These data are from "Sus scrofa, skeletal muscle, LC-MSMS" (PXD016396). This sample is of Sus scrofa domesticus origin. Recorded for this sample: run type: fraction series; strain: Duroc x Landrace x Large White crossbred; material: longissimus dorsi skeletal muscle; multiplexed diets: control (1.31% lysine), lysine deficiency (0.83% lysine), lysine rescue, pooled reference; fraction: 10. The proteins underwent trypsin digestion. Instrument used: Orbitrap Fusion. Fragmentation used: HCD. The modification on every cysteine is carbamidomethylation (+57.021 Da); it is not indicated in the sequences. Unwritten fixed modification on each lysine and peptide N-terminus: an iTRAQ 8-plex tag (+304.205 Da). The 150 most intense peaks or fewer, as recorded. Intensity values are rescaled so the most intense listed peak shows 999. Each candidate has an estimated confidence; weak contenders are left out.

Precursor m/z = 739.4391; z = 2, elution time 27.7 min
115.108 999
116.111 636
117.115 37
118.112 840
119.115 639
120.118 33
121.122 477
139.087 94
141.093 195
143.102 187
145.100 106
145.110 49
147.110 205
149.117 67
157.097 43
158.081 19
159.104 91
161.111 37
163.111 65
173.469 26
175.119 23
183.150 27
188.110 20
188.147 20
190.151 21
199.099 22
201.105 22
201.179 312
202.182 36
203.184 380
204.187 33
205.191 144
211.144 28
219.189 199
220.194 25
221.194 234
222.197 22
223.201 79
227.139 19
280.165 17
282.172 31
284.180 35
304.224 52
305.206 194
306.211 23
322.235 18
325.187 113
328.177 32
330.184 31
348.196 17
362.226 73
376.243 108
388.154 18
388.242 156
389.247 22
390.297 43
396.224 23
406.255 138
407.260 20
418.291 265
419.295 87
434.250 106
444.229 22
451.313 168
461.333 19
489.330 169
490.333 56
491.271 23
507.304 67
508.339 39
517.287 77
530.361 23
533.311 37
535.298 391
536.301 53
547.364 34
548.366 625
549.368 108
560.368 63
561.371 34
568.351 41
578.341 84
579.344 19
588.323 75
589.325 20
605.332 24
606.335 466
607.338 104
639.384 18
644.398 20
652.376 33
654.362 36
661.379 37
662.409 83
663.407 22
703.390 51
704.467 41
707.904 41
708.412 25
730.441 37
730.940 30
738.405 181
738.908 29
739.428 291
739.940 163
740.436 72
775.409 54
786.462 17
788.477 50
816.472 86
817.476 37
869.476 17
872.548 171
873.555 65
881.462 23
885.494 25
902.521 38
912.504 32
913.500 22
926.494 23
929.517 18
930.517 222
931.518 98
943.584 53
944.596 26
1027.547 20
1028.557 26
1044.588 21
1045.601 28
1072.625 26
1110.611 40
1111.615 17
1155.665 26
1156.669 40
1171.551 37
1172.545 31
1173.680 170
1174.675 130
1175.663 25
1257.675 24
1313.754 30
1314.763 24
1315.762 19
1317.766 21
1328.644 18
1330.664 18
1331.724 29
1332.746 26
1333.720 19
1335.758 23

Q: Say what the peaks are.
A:
  451.313 y1
  548.366 y2
  662.409 y3
  872.548 y5
  943.584 y6
  1072.625 y7
  406.255 b1
  535.298 b2
  606.335 b3
  703.390 b4
  816.472 b5
  930.517 b6
  530.361 y2-18
  644.398 y3-18
  517.287 b2-18
  588.323 b3-18
  912.504 b6-18
  507.304 a2
  578.341 a3
  788.477 a5
  902.521 a6
  730.441 p-18^2
  325.187 internal PLN
  396.224 internal APLN
  115.108 tag reporter
  116.111 tag reporter
  117.115 tag reporter
  118.112 tag reporter
  119.115 tag reporter
  120.118 tag reporter
  121.122 tag reporter
  407.260 b1+i
  536.301 b2+i
  549.368 y2+i
  579.344 a3+i
  589.325 b3-18+i
  607.338 b3+i
  663.407 y3+i
  730.940 p-18^2+i
  817.476 b5+i
  873.555 y5+i
  913.500 b6-18+i
  931.518 b6+i

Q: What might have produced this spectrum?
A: TEAPLNPK, near certain

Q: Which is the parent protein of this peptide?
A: Actin, alpha skeletal muscle (ACTA1, P68137), residues 108 to 115; the same sequence is also encoded elsewhere (other genes: 34).

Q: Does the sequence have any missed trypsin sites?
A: No, none.

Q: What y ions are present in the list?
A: y1, y2, y3, y5, y6 and y7.

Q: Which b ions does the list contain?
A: b1, b2, b3, b4, b5 and b6.